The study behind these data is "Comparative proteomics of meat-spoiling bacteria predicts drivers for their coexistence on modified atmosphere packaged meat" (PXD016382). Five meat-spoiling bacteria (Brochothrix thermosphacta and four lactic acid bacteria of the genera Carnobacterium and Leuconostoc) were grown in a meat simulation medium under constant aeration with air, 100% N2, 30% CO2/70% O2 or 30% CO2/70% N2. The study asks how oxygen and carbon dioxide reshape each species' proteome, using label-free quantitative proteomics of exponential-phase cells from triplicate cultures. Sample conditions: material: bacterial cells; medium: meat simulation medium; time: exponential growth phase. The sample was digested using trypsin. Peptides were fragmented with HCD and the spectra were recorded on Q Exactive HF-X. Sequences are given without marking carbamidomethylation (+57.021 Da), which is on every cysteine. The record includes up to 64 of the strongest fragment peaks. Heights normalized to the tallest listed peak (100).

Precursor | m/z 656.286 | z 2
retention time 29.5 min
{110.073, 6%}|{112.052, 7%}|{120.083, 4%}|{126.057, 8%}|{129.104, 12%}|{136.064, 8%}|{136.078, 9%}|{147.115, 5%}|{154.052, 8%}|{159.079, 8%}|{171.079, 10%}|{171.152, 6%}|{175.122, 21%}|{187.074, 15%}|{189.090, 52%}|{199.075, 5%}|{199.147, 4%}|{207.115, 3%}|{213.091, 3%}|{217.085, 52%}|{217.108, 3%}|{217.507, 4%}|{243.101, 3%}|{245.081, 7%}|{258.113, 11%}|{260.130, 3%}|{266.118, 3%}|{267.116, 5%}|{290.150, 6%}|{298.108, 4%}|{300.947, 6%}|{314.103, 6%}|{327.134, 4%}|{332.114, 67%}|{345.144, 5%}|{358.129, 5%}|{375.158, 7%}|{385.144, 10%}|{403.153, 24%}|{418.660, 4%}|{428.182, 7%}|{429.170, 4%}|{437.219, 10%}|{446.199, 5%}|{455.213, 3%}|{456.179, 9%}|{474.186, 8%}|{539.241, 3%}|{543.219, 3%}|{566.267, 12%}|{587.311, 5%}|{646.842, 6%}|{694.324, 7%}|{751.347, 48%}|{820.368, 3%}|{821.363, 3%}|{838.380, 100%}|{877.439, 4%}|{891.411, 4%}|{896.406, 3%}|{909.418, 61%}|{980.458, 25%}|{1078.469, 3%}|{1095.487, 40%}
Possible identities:
- SEDAASGQEFDR (confidence 0.99)
Mods: none | Calculated mass: 1310.5375 Da | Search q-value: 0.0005 | Organism: Brochothrix thermosphacta | Order taken from the database: S1-E2
Matched peaks: y7 = 838.380, b3 = 332.114, y8 = 909.418, b2 = 217.085, a2 = 189.090, y6 = 751.347, y10 = 1095.487, y9 = 980.458, b4 = 403.153, y1 = 175.122, internal-DA = 187.074, y4 = 566.267, internal-QE = 258.113, y3 = 437.219, b4-H2O = 385.144, b5-H2O = 456.179, internal-AS = 159.079, b5 = 474.186, a4 = 375.158, y5 = 694.324, internal-ED = 245.081, y2 = 290.150, b3-H2O = 314.103, b2-H2O = 199.075, internal-DAAS = 345.144, y8-H2O = 891.411, Imm-F = 120.083, y7-H2O = 820.368, y10-H2O++ = 539.241, y8++ = 455.213